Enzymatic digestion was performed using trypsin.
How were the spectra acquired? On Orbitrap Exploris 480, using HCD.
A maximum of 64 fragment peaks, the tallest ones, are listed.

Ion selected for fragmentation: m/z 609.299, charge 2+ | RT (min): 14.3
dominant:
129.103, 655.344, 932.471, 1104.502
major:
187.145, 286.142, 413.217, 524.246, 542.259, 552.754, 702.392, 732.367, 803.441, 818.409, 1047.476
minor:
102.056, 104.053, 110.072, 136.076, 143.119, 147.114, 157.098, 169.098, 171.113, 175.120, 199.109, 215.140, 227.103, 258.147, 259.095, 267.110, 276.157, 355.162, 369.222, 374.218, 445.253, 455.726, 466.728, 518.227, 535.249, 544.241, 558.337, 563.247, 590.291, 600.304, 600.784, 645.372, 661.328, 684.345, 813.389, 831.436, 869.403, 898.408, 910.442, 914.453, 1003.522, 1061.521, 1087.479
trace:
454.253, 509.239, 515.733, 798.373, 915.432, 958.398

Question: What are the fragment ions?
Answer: {"102.06": "Imm-E", "110.07": "Imm-H", "129.10": "y1-H2O", "136.08": "Imm-Y", "143.12": "a2", "147.11": "y1", "171.11": "b2", "258.15": "a3", "267.11": "int EH", "276.16": "y2", "286.14": "b3", "413.22": "y3", "466.73": "y7 2+", "509.24": "int LEHE", "515.73": "y8-NH3 2+", "524.25": "y8 2+", "542.26": "y4", "544.24": "y9-NH3 2+", "552.75": "y9 2+", "563.25": "b5", "600.78": "precursor-NH3 2+", "655.34": "y5", "818.41": "y6", "915.43": "y7-NH3", "1047.48": "y8", "1087.48": "y9-NH3", "1104.50": "y9"}

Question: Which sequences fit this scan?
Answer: LGDNYLEHEK
Reliability: almost certain
Other candidates: none found
Probably mixed in: TLATVAATGQER (2+), giving y1 175.12, b2 215.14, y5 590.29, y6 661.33, y7 732.37, y8 831.44, y10 1003.52